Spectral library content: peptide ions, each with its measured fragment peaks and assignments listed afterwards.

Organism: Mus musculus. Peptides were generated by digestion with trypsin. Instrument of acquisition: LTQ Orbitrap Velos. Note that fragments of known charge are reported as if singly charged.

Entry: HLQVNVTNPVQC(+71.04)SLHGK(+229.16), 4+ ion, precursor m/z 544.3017
110.073	19	imm H
120.083	3	?
169.136	9	internal PV-CO
197.132	3	internal PV
216.101	5	internal TN
217.135	2	?
230.173	7	tag ion
251.154	6	b2
272.193	3	?
274.158	5	?
285.685	4	y3++
301.200	6	?
325.194	3	internal PVQ
332.201	2	?
346.204	5	b6++
361.204	3	b3-H2O
376.280	6	y1
433.303	18	y2
444.744	3	b8-H2O++
445.239	3	b8-NH3++
461.592	3	y10+++
477.260	2	?
478.284	15	b4
486.268	2	?
523.353	3	?
525.019	3	?
535.802	3	?
540.301	13	?
570.364	15	y3
592.328	51	b5
603.665	3	?
611.582	4	?
612.352	2	?
663.406	3	a6
670.443	3	?
671.430	3	?
683.381	3	?
683.871	4	?
691.399	19	b6
692.685	3	?
697.370	6	?
698.394	2	?
739.379	6	?
757.415	10	?
770.476	4	y5
774.438	14	b7-H2O
775.428	2	?
792.442	10	b7
806.963	3	?
906.495	7	b8
944.530	6	y6
944.542	6	?
1055.566	19	y7-NH3
1072.593	24	y7
1086.720	7	?
1171.661	13	y8
1268.716	100	y9
1337.738	3	?
1348.708	8	?
1377.911	2	?
1382.764	30	y10
1483.818	7	y11
1571.021	6	?
1612.841	2	?
P(correct): 0.90

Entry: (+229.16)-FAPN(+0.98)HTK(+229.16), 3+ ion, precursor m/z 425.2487
110.018	1	?
110.071	85	imm H
111.584	1	?
123.323	1	?
156.077	8	?
208.074	2	?
213.088	7	internal PN(+0.98)
225.099	2	?
230.171	21	tag ion
239.113	3	internal HT
260.157	1	?
283.766	1	?
285.681	1	?
317.698	1	?
319.193	1	?
321.237	1	?
322.149	2	?
347.691	2	?
349.245	3	a1
350.150	1	?
356.207	3	y4-H2O++
365.209	3	y4++
376.277	29	y1
377.240	21	b1
390.207	7	b5-H2O++
390.745	81	?
395.723	3	?
420.281	6	a2
433.297	2	?
448.277	60	b2
449.732	3	b6++
459.313	5	y2-H2O
476.321	2	?
477.324	100	y2
487.308	3	?
497.291	2	?
542.294	2	?
542.354	2	?
549.802	3	?
556.379	1	?
558.804	1	?
562.356	3	?
563.342	8	?
588.371	4	?
596.372	21	y3-H2O
614.384	16	y3
614.392	6	?
660.357	76	b4
705.469	1	?
711.399	6	y4-H2O
729.414	15	y4
751.410	13	?
769.422	13	a5
797.416	13	b5
808.454	5	y5-H2O
826.463	5	y5
880.450	3	b6-H2O
984.032	1	?
1080.593	2	?
1100.606	2	?
1237.712	20	?
1255.723	28	?
1273.733	10	precursor
P(correct): 0.99